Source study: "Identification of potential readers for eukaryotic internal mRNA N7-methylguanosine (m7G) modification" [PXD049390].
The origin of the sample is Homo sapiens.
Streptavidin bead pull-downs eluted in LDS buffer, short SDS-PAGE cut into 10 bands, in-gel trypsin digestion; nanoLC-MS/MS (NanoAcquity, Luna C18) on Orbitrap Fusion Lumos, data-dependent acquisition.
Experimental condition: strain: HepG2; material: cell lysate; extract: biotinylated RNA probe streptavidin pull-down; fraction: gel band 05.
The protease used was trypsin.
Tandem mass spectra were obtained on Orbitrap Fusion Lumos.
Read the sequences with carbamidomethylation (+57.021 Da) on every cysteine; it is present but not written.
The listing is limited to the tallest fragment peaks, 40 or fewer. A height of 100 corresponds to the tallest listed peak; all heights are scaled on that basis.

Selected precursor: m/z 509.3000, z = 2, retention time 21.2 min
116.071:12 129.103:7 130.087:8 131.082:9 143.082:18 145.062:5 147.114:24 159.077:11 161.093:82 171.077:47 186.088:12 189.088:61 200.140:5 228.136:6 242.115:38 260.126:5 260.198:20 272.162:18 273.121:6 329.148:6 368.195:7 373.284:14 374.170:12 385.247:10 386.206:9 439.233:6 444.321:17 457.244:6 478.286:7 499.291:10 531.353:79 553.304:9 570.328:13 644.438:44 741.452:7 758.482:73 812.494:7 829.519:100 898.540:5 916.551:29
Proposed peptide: TSANISALIK
P(correct): 0.99
Modifications: none
Bond coverage: 9 of 9
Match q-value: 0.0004
Species: Homo sapiens
Neutral mass: 1016.585 Da
Order taken from the database: none
Interpreted peaks:
- y8+, 829.519
- a2+, 161.093
- y5+, 531.353
- y7+, 758.482
- b2+, 189.088
- b2-H2O+, 171.077
- y6+, 644.438
- b3-H2O+, 242.115
- y9+, 916.551
- y1+, 147.114
- y2+, 260.198
- int(ISA), 272.162
- y4+, 444.321
- y3+, 373.284
- b4+, 374.170
- int(AN), 186.088
- int(SA), 159.077
- int(ISAL), 385.247
- int(SANI), 386.206
- int(SA-CO), 131.082
- y1-NH3+, 130.087
- y1-H2O+, 129.103
- y7-NH3+, 741.452
- y8-NH3+, 812.494
- int(SAN), 273.121
- int(NI), 228.136
- b3+, 260.126
- int(NI-CO), 200.140
- y9-H2O+, 898.540